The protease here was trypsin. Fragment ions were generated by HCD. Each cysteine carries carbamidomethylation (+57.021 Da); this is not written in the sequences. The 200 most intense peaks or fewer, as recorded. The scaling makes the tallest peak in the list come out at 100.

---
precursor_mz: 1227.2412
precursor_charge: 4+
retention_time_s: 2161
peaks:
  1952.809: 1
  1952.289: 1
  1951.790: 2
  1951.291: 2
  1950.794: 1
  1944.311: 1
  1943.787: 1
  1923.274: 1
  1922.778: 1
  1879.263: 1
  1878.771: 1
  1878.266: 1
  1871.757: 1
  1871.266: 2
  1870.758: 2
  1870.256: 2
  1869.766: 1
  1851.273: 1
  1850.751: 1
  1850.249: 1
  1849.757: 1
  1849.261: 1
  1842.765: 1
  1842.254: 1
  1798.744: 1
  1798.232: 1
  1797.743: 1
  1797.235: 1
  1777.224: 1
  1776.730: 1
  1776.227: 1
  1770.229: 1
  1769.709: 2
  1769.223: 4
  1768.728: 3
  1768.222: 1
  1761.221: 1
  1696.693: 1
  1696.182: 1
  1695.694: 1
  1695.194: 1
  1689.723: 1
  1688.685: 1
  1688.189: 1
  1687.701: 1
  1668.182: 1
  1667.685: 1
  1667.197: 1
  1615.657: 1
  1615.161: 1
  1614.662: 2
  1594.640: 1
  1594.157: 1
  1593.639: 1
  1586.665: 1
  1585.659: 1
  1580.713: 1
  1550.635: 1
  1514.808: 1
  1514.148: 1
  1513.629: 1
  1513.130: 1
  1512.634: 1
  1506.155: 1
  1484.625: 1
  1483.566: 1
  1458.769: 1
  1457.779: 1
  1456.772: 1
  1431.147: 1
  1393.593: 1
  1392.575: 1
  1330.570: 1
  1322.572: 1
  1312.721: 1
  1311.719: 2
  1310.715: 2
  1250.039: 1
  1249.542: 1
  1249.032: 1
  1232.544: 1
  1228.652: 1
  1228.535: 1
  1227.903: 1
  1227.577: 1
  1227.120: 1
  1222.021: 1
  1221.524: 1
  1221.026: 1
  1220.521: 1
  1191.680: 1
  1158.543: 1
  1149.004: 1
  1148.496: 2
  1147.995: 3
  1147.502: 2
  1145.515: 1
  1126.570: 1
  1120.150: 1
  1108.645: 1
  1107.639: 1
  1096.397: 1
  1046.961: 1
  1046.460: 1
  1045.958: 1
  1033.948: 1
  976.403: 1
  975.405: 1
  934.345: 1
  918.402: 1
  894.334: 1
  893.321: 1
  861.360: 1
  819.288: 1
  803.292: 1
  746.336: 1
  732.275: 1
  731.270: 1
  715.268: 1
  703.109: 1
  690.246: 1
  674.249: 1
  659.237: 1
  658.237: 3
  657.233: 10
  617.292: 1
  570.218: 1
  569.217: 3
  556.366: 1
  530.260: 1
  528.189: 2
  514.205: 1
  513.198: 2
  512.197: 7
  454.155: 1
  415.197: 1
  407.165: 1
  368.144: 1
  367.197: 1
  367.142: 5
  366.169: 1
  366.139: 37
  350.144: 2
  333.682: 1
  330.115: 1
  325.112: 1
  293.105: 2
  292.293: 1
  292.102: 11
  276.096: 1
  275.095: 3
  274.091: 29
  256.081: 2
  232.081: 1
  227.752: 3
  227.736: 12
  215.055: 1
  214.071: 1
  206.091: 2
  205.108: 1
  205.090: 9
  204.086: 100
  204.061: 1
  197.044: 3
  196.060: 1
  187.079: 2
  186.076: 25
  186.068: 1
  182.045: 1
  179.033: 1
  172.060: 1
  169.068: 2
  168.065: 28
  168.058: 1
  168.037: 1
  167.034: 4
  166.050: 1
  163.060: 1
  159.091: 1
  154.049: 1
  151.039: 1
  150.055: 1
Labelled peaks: no ion series assigned
Likeliest peptide: no confident match
Observed mass: 4904.936 Da